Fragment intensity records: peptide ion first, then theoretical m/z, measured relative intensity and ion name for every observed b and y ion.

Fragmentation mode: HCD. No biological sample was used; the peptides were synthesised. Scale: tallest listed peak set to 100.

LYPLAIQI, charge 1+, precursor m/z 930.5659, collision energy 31
817.4818 | 5 = y_7
799.4713 | 6 = b_7
671.4127 | 37 = b_6
654.4185 | 98 = y_6
558.3286 | 100 = b_5
557.3657 | 2 = y_5
487.2915 | 15 = b_4
444.2816 | 5 = y_4
374.2074 | 40 = b_3
373.2445 | 17 = y_3
277.1547 | 42 = b_2
260.1605 | 29 = y_2

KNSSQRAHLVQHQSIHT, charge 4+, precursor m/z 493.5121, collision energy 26
625.3416 | 38 = b_11++
614.9821 | 100 = y_16+++
585.2991 | 12 = y_5
576.9678 | 25 = y_15+++
561.3123 | 25 = b_10++
534.6133 | 25 = b_14+++
511.7781 | 12 = b_9++
505.6027 | 25 = b_13+++
462.9165 | 12 = b_12+++
457.2405 | 25 = y_4
120.0655 | 25 = y_1

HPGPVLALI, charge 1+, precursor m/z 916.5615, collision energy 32
785.4669 | 34 = b_8
779.5026 | 96 = y_8
682.4498 | 22 = y_7
672.3828 | 17 = b_7
625.4283 | 24 = y_6
601.3456 | 14 = b_6
488.2616 | 8 = b_5
429.3072 | 7 = y_4
389.1932 | 2 = b_4
316.2231 | 2 = y_3
292.1404 | 12 = b_3
245.1860 | 9 = y_2
235.1190 | 100 = b_2

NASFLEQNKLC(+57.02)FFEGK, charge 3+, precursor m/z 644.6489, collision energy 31
1512.7516 | 2 = y_12
1399.6675 | 9 = y_11
1270.6249 | 7 = y_10
1142.5663 | 17 = y_9
1028.5233 | 12 = y_8
909.4482 | 10 = y_15++
900.4284 | 31 = y_7
873.9296 | 100 = y_14++
864.9061 | 6 = b_14++
830.4136 | 45 = y_13++
787.3444 | 39 = y_6
756.8794 | 54 = y_12++
700.3373 | 42 = y_11++
635.8161 | 14 = y_10++
627.3137 | 47 = y_5
571.7868 | 5 = y_9++
533.2719 | 2 = b_5
514.7653 | 2 = y_8++
480.2453 | 22 = y_4
420.1878 | 2 = b_4
333.1768 | 20 = y_3
273.1194 | 10 = b_3
204.1343 | 50 = y_2
186.0873 | 64 = b_2
147.1128 | 10 = y_1

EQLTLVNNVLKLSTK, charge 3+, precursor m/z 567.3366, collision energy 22
721.9507 | 63 = y_13++
689.4556 | 3 = y_6
665.4086 | 100 = y_12++
614.8848 | 70 = y_11++
558.3428 | 75 = y_10++
508.8086 | 26 = y_9++
451.7871 | 2 = y_8++
371.1925 | 3 = b_3
258.1085 | 11 = b_2

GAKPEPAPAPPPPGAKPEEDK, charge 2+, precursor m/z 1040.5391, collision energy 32
1823.9174 | 10 = y_18
1597.8220 | 36 = y_16
1463.8005 | 26 = b_16
1429.7322 | 40 = y_14
1335.7056 | 6 = b_15
1261.6423 | 100 = y_12
1207.6470 | 4 = b_13
1164.5895 | 28 = y_11
1067.5367 | 30 = y_10
1013.5414 | 5 = b_11
976.5098 | 32 = y_19++
970.4840 | 10 = y_9
967.4863 | 19 = b_20++
912.4623 | 54 = y_18++
909.9729 | 6 = b_19++
845.4516 | 8 = b_18++
819.4359 | 36 = b_9
799.4147 | 31 = y_16++
748.3988 | 5 = b_8
745.3727 | 7 = y_6
715.3698 | 7 = y_14++
651.3461 | 18 = b_7
631.3248 | 26 = y_12++
617.2777 | 55 = y_5
582.7984 | 3 = y_11++
580.3090 | 3 = b_6
534.2720 | 4 = y_10++
483.2562 | 27 = b_5
391.1823 | 4 = y_3
354.2136 | 6 = b_4
262.1397 | 3 = y_2
257.1608 | 4 = b_3

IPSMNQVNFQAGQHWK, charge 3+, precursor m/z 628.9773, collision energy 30
1214.6066 | 5 = y_10
1115.5381 | 26 = y_9
1031.4979 | 6 = b_9
1001.4952 | 23 = y_8
886.4203 | 31 = y_15++
884.4294 | 30 = b_8
869.9095 | 2 = b_15++
854.4268 | 23 = y_7
837.8939 | 15 = y_14++
794.3779 | 6 = y_13++
770.3865 | 22 = b_7
728.8577 | 8 = y_12++
726.3682 | 100 = y_6
671.8362 | 2 = y_11++
671.3181 | 41 = b_6
655.3311 | 54 = y_5
607.8069 | 4 = y_10++
543.2595 | 9 = b_5
501.2512 | 15 = y_8++
470.2510 | 20 = y_3
429.2166 | 5 = b_4
427.7170 | 2 = y_7++
363.6877 | 9 = y_6++
333.1921 | 29 = y_2
328.1692 | 5 = y_5++
298.1761 | 4 = b_3
211.1441 | 11 = b_2
147.1128 | 14 = y_1

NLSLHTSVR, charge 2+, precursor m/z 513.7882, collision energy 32
912.5261 | 2 = y_8
799.4421 | 100 = y_7
712.4100 | 31 = y_6
666.3569 | 1 = b_6
599.3260 | 62 = y_5
565.3093 | 3 = b_5
462.2671 | 45 = y_4
456.7667 | 20 = y_8++
400.2247 | 38 = y_7++
361.2194 | 10 = y_3
356.7086 | 9 = y_6++
315.1663 | 11 = b_3
300.1666 | 29 = y_5++
274.1874 | 2 = y_2
228.1343 | 42 = b_2
175.1190 | 10 = y_1

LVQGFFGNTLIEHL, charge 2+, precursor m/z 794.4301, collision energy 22
1375.7004 | 7 = y_12
1247.6418 | 25 = y_11
1190.6205 | 9 = y_10
1077.5728 | 3 = b_10
1043.5520 | 28 = y_9
896.4836 | 25 = y_8
839.4622 | 4 = y_7
749.3981 | 1 = b_7
737.8881 | 7 = y_13++
728.8828 | 4 = b_13++
725.4192 | 4 = y_6
692.3766 | 10 = b_6
688.3539 | 100 = y_12++
624.3715 | 4 = y_5
545.3082 | 16 = b_5
511.2875 | 13 = y_4
398.2398 | 6 = b_4
398.2034 | 6 = y_3
341.2183 | 29 = b_3
269.1608 | 6 = y_2
213.1598 | 18 = b_2

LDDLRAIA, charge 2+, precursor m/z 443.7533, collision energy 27
797.4516 | 12 = b_7
773.4152 | 100 = y_7
684.3675 | 48 = b_6
658.3882 | 98 = y_6
613.3304 | 6 = b_5
543.3613 | 32 = y_5
430.2773 | 10 = y_4
399.2294 | 6 = b_7++
344.1452 | 10 = b_3
342.6874 | 19 = b_6++
307.1689 | 3 = b_5++
229.1183 | 36 = b_2
203.1390 | 3 = y_2

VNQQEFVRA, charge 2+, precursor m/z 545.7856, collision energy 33
991.4955 | 26 = y_8
877.4526 | 71 = y_7
749.3940 | 100 = y_6
621.3355 | 91 = y_5
496.2514 | 10 = y_8++
492.2929 | 70 = y_4
439.2299 | 3 = y_7++
345.2245 | 32 = y_3
342.1772 | 20 = b_3
246.1561 | 52 = y_2
214.1186 | 43 = b_2

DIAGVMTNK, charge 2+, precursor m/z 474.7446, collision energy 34
720.3709 | 100 = y_7
649.3338 | 43 = y_6
592.3123 | 14 = y_5
493.2439 | 36 = y_4
362.2034 | 39 = y_3
357.1768 | 4 = b_4
300.1554 | 5 = b_3
261.1557 | 39 = y_2
229.1183 | 62 = b_2
147.1128 | 65 = y_1

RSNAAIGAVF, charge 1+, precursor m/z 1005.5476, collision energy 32
840.4686 | 100 = b_9
741.4002 | 39 = b_8
670.3631 | 26 = b_7
613.3416 | 26 = b_6
506.2973 | 9 = y_5
500.2576 | 25 = b_5
429.2205 | 19 = b_4
358.1833 | 25 = b_3
265.1547 | 8 = y_2
244.1404 | 18 = b_2